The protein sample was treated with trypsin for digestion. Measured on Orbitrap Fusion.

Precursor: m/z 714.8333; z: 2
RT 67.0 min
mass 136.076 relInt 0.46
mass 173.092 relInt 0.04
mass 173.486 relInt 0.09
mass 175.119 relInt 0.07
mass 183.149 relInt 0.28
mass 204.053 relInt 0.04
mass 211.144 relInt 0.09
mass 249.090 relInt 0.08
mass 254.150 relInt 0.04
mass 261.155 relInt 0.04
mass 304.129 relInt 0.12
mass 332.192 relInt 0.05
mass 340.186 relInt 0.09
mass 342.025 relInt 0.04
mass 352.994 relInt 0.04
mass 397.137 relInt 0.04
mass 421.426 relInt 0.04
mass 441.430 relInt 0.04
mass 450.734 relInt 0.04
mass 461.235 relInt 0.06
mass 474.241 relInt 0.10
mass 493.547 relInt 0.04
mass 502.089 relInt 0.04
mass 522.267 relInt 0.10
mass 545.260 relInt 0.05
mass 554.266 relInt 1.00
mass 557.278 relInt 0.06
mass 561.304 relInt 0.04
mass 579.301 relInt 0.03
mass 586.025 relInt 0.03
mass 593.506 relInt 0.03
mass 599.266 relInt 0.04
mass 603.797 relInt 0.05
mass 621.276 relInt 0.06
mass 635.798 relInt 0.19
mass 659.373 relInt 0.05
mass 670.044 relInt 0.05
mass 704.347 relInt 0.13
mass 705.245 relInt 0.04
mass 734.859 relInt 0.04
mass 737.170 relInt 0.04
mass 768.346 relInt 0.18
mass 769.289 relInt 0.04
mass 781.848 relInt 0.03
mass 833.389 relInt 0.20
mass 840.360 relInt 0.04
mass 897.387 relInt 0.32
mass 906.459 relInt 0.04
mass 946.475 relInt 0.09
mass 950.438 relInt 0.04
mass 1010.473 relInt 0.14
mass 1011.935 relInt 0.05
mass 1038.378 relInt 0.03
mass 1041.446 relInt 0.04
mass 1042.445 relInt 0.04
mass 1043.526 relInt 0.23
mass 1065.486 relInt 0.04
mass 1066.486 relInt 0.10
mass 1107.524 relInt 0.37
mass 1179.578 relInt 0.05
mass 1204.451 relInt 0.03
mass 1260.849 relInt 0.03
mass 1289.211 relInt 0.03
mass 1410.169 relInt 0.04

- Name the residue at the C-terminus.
  Arginine, written R.

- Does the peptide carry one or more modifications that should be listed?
  Yes, namely oxidation on M8.

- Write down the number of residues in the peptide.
  12 amino acid residues.

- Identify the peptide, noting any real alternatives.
  ASYPIEFM[+15.9949]NNAR, 99%

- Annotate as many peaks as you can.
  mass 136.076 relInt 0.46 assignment imm. Y
mass 173.092 relInt 0.04 assignment unassigned
mass 173.486 relInt 0.09 assignment unassigned
mass 175.119 relInt 0.07 assignment y1+
mass 183.149 relInt 0.28 assignment internal-PI-CO
mass 204.053 relInt 0.04 assignment unassigned
mass 211.144 relInt 0.09 assignment internal-PI
mass 249.090 relInt 0.08 assignment unassigned
mass 254.150 relInt 0.04 assignment unassigned
mass 261.155 relInt 0.04 assignment unassigned
mass 304.129 relInt 0.12 assignment b3-H2O+
mass 332.192 relInt 0.05 assignment unassigned
mass 340.186 relInt 0.09 assignment internal-PIE
mass 342.025 relInt 0.04 assignment unassigned
mass 352.994 relInt 0.04 assignment unassigned
mass 397.137 relInt 0.04 assignment unassigned
mass 421.426 relInt 0.04 assignment unassigned
mass 441.430 relInt 0.04 assignment unassigned
mass 450.734 relInt 0.04 assignment unassigned
mass 461.235 relInt 0.06 assignment internal-SYPI
mass 474.241 relInt 0.10 assignment y4+
mass 493.547 relInt 0.04 assignment unassigned
mass 502.089 relInt 0.04 assignment unassigned
mass 522.267 relInt 0.10 assignment y9-CH4SO++
mass 545.260 relInt 0.05 assignment y9-H2O++
mass 554.266 relInt 1.00 assignment y9++
mass 557.278 relInt 0.06 assignment y5-CH4SO+
mass 561.304 relInt 0.04 assignment unassigned
mass 579.301 relInt 0.03 assignment unassigned
mass 586.025 relInt 0.03 assignment unassigned
mass 593.506 relInt 0.03 assignment unassigned
mass 599.266 relInt 0.04 assignment unassigned
mass 603.797 relInt 0.05 assignment y10-CH4SO++
mass 621.276 relInt 0.06 assignment y5+
mass 635.798 relInt 0.19 assignment y10++
mass 659.373 relInt 0.05 assignment unassigned
mass 670.044 relInt 0.05 assignment unassigned
mass 704.347 relInt 0.13 assignment y6-CH4SO+
mass 705.245 relInt 0.04 assignment unassigned
mass 734.859 relInt 0.04 assignment unassigned
mass 737.170 relInt 0.04 assignment unassigned
mass 768.346 relInt 0.18 assignment y6+
mass 769.289 relInt 0.04 assignment unassigned
mass 781.848 relInt 0.03 assignment unassigned
mass 833.389 relInt 0.20 assignment y7-CH4SO+
mass 840.360 relInt 0.04 assignment unassigned
mass 897.387 relInt 0.32 assignment y7+
mass 906.459 relInt 0.04 assignment unassigned
mass 946.475 relInt 0.09 assignment y8-CH4SO+
mass 950.438 relInt 0.04 assignment unassigned
mass 1010.473 relInt 0.14 assignment y8+
mass 1011.935 relInt 0.05 assignment unassigned
mass 1038.378 relInt 0.03 assignment unassigned
mass 1041.446 relInt 0.04 assignment unassigned
mass 1042.445 relInt 0.04 assignment unassigned
mass 1043.526 relInt 0.23 assignment y9-CH4SO+
mass 1065.486 relInt 0.04 assignment unassigned
mass 1066.486 relInt 0.10 assignment unassigned
mass 1107.524 relInt 0.37 assignment y9+
mass 1179.578 relInt 0.05 assignment unassigned
mass 1204.451 relInt 0.03 assignment unassigned
mass 1260.849 relInt 0.03 assignment unassigned
mass 1289.211 relInt 0.03 assignment unassigned
mass 1410.169 relInt 0.04 assignment unassigned

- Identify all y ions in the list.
  y1, y4, y5, y6, y7, y8, y9 and y10.

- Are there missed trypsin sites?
  None present.

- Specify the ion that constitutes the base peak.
  Identity of m/z 554.266: y9++ - the last 9 residues (PIEFMNNAR), charge 2+.

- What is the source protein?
  phosphoenolpyruvate carboxykinase (ATP) (CHLRE_02g141400v5, A8J0N7), residues 378 to 389.